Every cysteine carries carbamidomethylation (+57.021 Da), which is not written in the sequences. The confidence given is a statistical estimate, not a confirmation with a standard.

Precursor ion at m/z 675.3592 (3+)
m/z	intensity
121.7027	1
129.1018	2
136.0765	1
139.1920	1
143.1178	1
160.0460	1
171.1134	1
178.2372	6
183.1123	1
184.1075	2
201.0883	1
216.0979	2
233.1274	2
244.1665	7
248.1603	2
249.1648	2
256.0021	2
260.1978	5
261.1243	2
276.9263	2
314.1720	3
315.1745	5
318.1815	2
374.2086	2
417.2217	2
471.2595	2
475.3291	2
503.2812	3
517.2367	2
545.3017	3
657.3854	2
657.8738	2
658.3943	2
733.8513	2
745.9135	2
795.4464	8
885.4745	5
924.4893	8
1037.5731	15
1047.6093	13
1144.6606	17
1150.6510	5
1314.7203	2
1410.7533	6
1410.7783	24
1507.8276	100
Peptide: LGMTNPPYILEHLAEVAR [firm, 99%]
Mods: none | Elemental formula: C91H146N24O26S | Monoisotopic mass: 2023.0561 Da | Precursor error: -0.2 ppm | Matched intensity: 66% | Bond coverage: 9 of 17 | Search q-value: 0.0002 | Source protein: tRNA-t(6)A37 methylthiotransferase (LOC113498034, A0A7E5VZG2) | Species: Trichoplusia ni | Measured neutral mass: 2023.056 Da
Matched peaks:
545.3017  y5
658.3943  y6
795.4464  y7
924.4893  y8
1037.5731  y9
1150.6510  y10
1410.7783  y12
1507.8276  y13
171.1134  b2
517.2367  b5
745.9135  y13-NH3++
143.1178  a2
201.0883  AE internal
216.0979  TN internal
233.1274  PY-CO internal
261.1243  PY internal
314.1720  LAE internal
374.2086  PYI internal
471.2595  PPYI internal
136.0765  immonium Y

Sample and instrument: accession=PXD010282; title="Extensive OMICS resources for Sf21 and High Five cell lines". Species in the dataset: Spodoptera frugiperda and Trichoplusia ni. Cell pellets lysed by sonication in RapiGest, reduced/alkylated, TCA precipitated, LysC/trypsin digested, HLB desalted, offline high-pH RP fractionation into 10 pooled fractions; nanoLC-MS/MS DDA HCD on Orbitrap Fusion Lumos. Recorded for this sample: strain: High Five; material: cells; extract: tryptic peptides, high pH reversed-phase prefractionated; method: MaxQuant Andromeda peak list, HCD FTMS. The digesting enzyme was trypsin. Processing: isotope clusters collapsed and converted to charge 1; other peaks left as measured.